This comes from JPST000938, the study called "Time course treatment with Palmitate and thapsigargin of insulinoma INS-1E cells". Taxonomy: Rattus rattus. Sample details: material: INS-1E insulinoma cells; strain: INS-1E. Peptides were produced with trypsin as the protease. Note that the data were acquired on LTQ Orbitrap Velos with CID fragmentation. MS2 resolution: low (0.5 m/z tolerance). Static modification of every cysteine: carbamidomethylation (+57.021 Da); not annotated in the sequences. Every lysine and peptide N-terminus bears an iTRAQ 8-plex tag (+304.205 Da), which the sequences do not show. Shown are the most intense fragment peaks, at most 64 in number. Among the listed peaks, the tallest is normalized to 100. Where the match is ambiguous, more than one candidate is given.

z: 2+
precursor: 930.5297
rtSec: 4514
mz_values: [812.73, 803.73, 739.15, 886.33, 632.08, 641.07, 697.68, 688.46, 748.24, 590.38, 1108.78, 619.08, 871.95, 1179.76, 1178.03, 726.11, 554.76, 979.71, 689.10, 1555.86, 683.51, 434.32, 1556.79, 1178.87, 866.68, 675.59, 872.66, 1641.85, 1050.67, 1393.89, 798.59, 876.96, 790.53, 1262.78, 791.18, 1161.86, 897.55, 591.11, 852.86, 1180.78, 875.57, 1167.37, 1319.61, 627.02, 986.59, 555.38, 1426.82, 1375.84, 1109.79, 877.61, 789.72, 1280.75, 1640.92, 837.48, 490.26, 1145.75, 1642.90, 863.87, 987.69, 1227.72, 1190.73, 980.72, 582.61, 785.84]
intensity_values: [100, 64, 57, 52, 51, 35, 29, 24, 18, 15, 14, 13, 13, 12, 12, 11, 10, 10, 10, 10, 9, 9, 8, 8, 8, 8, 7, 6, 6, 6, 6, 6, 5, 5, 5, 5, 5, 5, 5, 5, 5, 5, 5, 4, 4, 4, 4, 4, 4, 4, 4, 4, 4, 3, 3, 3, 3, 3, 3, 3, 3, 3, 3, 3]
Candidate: EKLEATITEFA (99%)
Modifications: only the fixed ones; Monoisotopic mass: 1859.0502 Da; Precursor mass error: -2.9 ppm; Bond coverage: 10 of 10; Order not shown by the fragments: none
Fragment ions: 812.73 = b9(2+); 803.73 = b9-18(2+); 739.15 = b8-18(2+); 886.33 = b10(2+); 632.08 = b6-18(2+); 641.07 = b6(2+); 697.68 = b7(2+); 688.46 = b7-18(2+); 748.24 = b8(2+); 590.38 = b5(2+); 1108.78 = b4; 1179.76 = b5; 979.71 = b3; 434.32 = b1; 866.68 = b2; 1393.89 = b7; 1262.78 = b6-18; 1161.86 = b5-18; 1180.78 = b5 isotope; 1426.82 = y10; 1375.84 = b7-18; 1109.79 = b4 isotope; 1280.75 = b6; 980.72 = b3 isotope